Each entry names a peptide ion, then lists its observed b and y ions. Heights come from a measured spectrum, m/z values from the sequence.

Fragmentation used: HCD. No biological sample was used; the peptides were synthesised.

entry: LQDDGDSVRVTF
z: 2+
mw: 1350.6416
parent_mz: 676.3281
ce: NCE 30
mz_values: [166.086, 242.150, 267.134, 357.177, 472.204, 522.303, 529.225, 543.265, 555.757, 593.789, 619.786, 621.372, 644.252, 708.404, 823.431, 880.452, 986.454, 995.479, 1085.522, 1110.506, 1238.565]
intensity_values: [70, 470, 70, 110, 20, 100, 10, 20, 10, 20, 70, 40, 20, 150, 80, 220, 20, 330, 30, 999, 30]
annotation: ["y1", "b2", "y2", "b3", "b4", "y4", "b5", "b10^2", "y10^2", "b11^2", "y11^2", "y5", "b6", "y6", "y7", "y8", "b9", "y9", "b10", "y10", "y11"]

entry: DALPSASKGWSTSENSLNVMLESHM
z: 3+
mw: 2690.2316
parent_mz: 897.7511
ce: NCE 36
mz_values: [150.058, 187.071, 287.117, 300.155, 374.149, 397.208, 503.192, 537.260, 555.277, 616.276, 637.797, 747.316, 846.385, 866.413, 960.428, 961.425, 1013.505, 1025.472, 1068.988, 1073.512, 1160.544, 1196.549, 1274.587]
intensity_values: [40, 999, 689, 310, 619, 40, 400, 40, 30, 470, 40, 669, 230, 50, 400, 160, 40, 30, 20, 120, 70, 140, 80]
annotation: ["y1", "b2", "y2", "b3", "y3", "b4", "y4", "y9^2", "b6", "y5", "y11^2", "y6", "y7", "b17^2", "y8", "y17^2", "b10", "y18^2", "y19^2", "y9", "y10", "y22^2", "y11"]

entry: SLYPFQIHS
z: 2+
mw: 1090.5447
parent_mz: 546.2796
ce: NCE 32
mz_values: [201.123, 243.109, 356.193, 364.187, 364.690, 446.222, 484.251, 631.320, 728.373, 891.436]
intensity_values: [539, 380, 170, 60, 569, 220, 110, 270, 999, 260]
annotation: ["b2", "y2", "y3", "b3", "y6^2", "y7^2", "y4", "y5", "y6", "y7"]

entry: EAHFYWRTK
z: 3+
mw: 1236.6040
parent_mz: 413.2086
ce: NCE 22
mz_values: [377.206, 450.740, 519.269, 546.257, 554.788, 590.341]
intensity_values: [400, 999, 999, 400, 200, 200]
annotation: ["y5^2", "y6^2", "y7^2", "b8^2", "y8^2", "y4"]

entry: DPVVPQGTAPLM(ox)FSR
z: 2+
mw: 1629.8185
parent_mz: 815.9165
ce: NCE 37
mz_values: [175.119, 213.087, 262.151, 312.155, 409.219, 411.224, 610.808, 766.392, 837.429, 938.476, 995.498, 1123.556, 1220.609]
intensity_values: [69, 413, 34, 999, 69, 103, 34, 121, 52, 34, 138, 52, 241]
annotation: ["y1", "b2", "y2", "b3", "y3", "b4", "y11^2", "y6", "y7", "y8", "y9", "y10", "y11"]

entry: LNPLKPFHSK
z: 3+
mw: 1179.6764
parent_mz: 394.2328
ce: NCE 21
mz_values: [228.134, 234.145, 308.166, 372.214, 428.756, 477.282, 534.303, 615.325, 743.420, 856.504]
intensity_values: [170, 10, 10, 20, 10, 999, 110, 110, 60, 10]
annotation: ["b2", "y2", "y5^2", "y6^2", "y7^2", "y8^2", "y9^2", "y5", "y6", "y7"]

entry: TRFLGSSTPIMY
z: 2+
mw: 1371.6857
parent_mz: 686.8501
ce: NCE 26
mz_values: [182.081, 313.122, 425.725, 474.251, 518.309, 523.258, 530.793, 575.330, 596.313, 624.306, 662.362, 749.394, 850.442, 1060.579, 1191.619]
intensity_values: [200, 470, 20, 150, 40, 230, 140, 20, 90, 10, 30, 50, 539, 999, 160]
annotation: ["y1", "y2", "b8^2", "b9^2", "b4", "y4", "b10^2", "b5", "b11^2", "y5", "b6", "b7", "b8", "b10", "b11"]

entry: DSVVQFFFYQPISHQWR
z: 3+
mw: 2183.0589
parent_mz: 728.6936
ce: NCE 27
mz_values: [175.119, 203.066, 302.135, 357.178, 361.198, 401.203, 462.246, 489.257, 526.275, 529.262, 607.807, 626.316, 676.330, 681.341, 713.348, 754.875, 823.398, 826.432, 828.410, 892.439, 923.485, 941.973, 991.507, 1051.543, 1214.607, 1361.675, 1508.743, 1655.812]
intensity_values: [51, 194, 795, 20, 61, 296, 194, 71, 51, 51, 173, 82, 51, 357, 173, 591, 10, 41, 928, 836, 999, 703, 71, 194, 163, 82, 41, 20]
annotation: ["y1", "b2", "b3", "y5^2", "y2", "b4", "y7^2", "y3", "y8^2", "b5", "y9^2", "y4", "b6", "y10^2", "y5", "y11^2", "b7", "y6", "y12^2", "y13^2", "y7", "y14^2", "y15^2", "y8", "y9", "y10", "y11", "y12"]

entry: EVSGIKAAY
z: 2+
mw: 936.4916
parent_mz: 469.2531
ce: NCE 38
mz_values: [182.081, 229.118, 253.118, 283.171, 324.155, 373.172, 452.250, 486.256, 565.334, 622.356, 685.388, 709.388]
intensity_values: [999, 170, 150, 10, 20, 20, 749, 20, 120, 150, 30, 210]
annotation: ["y1", "b2", "y2", "y5^2", "y3", "b4", "y4", "b5", "y5", "y6", "b7", "y7"]

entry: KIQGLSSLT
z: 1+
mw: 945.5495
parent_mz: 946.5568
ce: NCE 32
mz_values: [242.186, 370.245, 427.266, 540.350, 577.319, 627.382, 705.378, 714.414, 818.462, 827.499]
intensity_values: [87, 543, 195, 934, 43, 467, 304, 521, 54, 999]
annotation: ["b2", "b3", "b4", "b5", "y6", "b6", "y7", "b7", "y8", "b8"]

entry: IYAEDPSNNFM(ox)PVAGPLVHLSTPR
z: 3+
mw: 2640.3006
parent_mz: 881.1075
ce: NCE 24
mz_values: [272.172, 277.155, 348.192, 355.701, 373.219, 405.235, 460.251, 477.234, 510.303, 538.814, 573.336, 574.333, 592.261, 672.393, 710.394, 745.911, 776.346, 809.463, 819.445, 876.467, 890.389, 933.488, 977.004, 1004.432, 1019.600, 1025.531, 1076.621, 1083.044, 1147.565, 1147.658, 1151.500, 1183.084, 1246.727, 1264.616, 1298.536, 1343.779, 1490.815, 1494.657, 1565.694]
intensity_values: [50, 549, 240, 60, 30, 10, 70, 120, 130, 200, 70, 170, 360, 410, 150, 120, 10, 40, 90, 90, 20, 50, 70, 50, 100, 999, 190, 280, 110, 120, 20, 360, 10, 50, 100, 180, 30, 10, 20]
annotation: ["y2", "b2", "b3", "y6^2", "y3", "y7^2", "y4", "b4", "y9^2", "y10^2", "y5", "y11^2", "b5", "y13^2", "y6", "y14^2", "b7", "y7", "y15^2", "y16^2", "b8", "y17^2", "y18^2", "b9", "y9", "y19^2", "y10", "y20^2", "y21^2", "y11", "b10", "y22^2", "y12", "y23^2", "b11", "y13", "y14", "b13", "b14"]